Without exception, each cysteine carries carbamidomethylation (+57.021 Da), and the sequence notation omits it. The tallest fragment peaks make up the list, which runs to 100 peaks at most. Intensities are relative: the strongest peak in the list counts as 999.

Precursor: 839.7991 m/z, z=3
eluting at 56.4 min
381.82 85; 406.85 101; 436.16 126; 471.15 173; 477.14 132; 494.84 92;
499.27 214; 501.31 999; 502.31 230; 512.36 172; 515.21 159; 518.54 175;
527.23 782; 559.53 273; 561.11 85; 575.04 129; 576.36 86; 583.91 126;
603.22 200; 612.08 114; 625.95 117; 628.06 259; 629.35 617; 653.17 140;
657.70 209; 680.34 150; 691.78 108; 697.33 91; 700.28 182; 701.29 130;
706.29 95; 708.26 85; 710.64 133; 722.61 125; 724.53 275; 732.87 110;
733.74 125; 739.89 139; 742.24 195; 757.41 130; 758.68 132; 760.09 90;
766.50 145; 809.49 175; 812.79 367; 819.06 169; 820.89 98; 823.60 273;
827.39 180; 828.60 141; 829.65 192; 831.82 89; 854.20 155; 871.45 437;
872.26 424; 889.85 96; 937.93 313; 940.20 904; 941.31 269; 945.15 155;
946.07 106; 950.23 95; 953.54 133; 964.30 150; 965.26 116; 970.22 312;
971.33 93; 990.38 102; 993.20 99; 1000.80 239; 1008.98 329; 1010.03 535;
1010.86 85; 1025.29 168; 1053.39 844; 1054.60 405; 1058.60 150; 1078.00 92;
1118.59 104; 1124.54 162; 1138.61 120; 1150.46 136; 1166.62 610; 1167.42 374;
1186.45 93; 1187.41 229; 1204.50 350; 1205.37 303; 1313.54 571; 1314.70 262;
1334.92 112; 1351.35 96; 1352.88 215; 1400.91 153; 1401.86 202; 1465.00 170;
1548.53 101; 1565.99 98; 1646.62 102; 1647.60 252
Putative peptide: IRNDELAQIIFSFVNQKPGTAR
Match confidence: very high
Mass error: +10.1 ppm
Cleavages seen: 13 of 21
Protein: AIPR protein (C8U37_103125, A0A2T5IPM6)
Residues: 385-406
Protein's organism: Trichococcus patagoniensis
Observed mass: 2516.375 Da
Order not shown by the fragments: I1-R2, N3-D4, L6-A7, S12-F13, P18-R22
Peak assignments: 501.31 y5+, 940.20 b8+, 1053.39 b9+, 527.23 b9++, 629.35 y6+, 1166.62 b10+, 1313.54 b11+, 1010.03 y18++, 871.45 y8+, 1204.50 y11+, 1008.98 b17++, 970.22 y9+, 1205.37 y11+ iso1, 941.31 b8+ iso1, 1314.70 b11+ iso1, 628.06 b5+, 502.31 y5+ iso1, 499.27 b4+, 1124.54 y20++, 757.41 y7+, 583.91 b10++, 732.87 y13++, 1646.62 b14+, 406.85 b7++, 971.33 y9+ iso1

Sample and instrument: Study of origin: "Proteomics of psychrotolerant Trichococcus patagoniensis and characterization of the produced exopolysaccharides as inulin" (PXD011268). The sample analysed here came from Trichococcus patagoniensis. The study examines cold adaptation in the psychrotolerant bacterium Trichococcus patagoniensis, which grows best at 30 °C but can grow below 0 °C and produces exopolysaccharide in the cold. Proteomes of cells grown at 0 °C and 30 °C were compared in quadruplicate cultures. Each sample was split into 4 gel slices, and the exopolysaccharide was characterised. Sample conditions: strain: DSM 18806T; material: cells; treatment: growth at 0 °C; extract: French press lysate, in-gel tryptic digest; fraction: gel slice b. Digested with trypsin. The instrument in this experiment was LTQ Orbitrap; ions were fragmented by CID. Fragment tolerance: 0.5 m/z.